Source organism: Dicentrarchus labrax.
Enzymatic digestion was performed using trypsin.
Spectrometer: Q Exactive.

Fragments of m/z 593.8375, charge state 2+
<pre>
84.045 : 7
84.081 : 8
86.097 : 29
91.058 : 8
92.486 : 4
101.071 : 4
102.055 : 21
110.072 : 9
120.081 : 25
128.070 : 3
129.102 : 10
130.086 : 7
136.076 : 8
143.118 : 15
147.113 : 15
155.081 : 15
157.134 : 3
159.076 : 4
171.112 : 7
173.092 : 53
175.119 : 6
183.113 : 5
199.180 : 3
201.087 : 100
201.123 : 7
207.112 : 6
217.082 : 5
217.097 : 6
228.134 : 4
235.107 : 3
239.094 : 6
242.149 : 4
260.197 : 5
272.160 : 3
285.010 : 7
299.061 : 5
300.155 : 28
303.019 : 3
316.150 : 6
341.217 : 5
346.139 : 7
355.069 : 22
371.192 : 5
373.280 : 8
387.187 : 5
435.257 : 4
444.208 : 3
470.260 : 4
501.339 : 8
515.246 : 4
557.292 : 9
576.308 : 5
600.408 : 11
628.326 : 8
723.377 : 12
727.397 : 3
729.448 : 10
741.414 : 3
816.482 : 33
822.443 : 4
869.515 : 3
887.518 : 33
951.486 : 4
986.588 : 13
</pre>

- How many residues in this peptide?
  The peptide has 11 residues.

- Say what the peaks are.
  - 201.087: b(2)
- 173.092: a(2)
- 887.518: y(8)
- 816.482: y(7)
- 86.097: imm. L/I
- 300.155: b(3)
- 102.055: imm. E
- 147.113: y(1)
- 143.118: internal VA-CO
- 986.588: y(9)
- 600.408: y(5)
- 729.448: y(6)
- 129.102: y(1)-H2O
- 84.081: imm. K-NH3
- 373.280: y(3)
- 501.339: y(4)
- 130.086: y(1)-NH3
- 171.112: internal VA
- 84.045: imm. E-H2O
- 316.150: internal SEV
- 387.187: internal EVAS
- 260.197: y(2)
- 371.192: b(4)
- 341.217: internal VQL
- 217.082: internal SE
- 228.134: internal VQ
- 242.149: internal QL
- 101.071: imm. Q
- 470.260: internal EVQL
- 159.076: internal AS
- 435.257: y(8)-H2O++
- 444.208: internal SEVQ
- 869.515: y(8)-H2O
- 272.160: a(3)

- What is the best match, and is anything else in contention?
  AEVASEVQLIK [very strong]

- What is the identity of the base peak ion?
  Identity of m/z 201.087: b(2) - the first 2 residues (AE), charge 1+.

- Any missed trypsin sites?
  There are none.

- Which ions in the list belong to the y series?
  y1, y2, y3, y4, y5, y6, y7, y8 and y9.

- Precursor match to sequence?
  Theoretical m/z = 593.8375, thus error = 0.0 ppm.